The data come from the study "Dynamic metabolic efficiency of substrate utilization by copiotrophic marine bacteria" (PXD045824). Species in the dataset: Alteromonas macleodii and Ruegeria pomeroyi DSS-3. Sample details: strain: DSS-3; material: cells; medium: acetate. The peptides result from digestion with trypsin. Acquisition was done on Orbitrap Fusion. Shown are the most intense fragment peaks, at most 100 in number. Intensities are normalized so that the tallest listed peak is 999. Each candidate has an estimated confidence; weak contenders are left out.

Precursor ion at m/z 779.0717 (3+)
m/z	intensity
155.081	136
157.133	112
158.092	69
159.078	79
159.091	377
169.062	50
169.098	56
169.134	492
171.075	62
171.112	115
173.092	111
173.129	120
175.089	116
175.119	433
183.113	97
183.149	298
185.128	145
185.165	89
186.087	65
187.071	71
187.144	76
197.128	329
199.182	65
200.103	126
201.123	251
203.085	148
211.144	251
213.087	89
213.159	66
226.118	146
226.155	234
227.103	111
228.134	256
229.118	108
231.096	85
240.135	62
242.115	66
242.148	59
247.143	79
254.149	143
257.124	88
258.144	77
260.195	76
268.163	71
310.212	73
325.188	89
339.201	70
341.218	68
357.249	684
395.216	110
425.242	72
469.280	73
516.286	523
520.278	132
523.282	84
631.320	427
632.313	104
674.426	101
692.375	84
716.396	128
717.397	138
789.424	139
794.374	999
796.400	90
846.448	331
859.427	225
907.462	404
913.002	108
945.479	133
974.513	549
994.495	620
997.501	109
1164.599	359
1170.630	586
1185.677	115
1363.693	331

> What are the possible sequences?
- AMTSAGLNLIAQGLSIYDNNLR | 99%

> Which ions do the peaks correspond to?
{"175.119": "y1", "516.286": "y4", "631.320": "y5", "794.374": "y6", "907.462": "y7", "994.495": "y8", "1164.599": "y10", "1363.693": "y12", "203.085": "b2", "632.313": "b7", "859.427": "b9", "158.092": "y1-NH3", "175.089": "a2", "240.135": "int(GLS-H2O)", "242.148": "int(AGL)", "257.124": "int(AQG)", "258.144": "int(GLS)", "341.218": "int(LNL)"}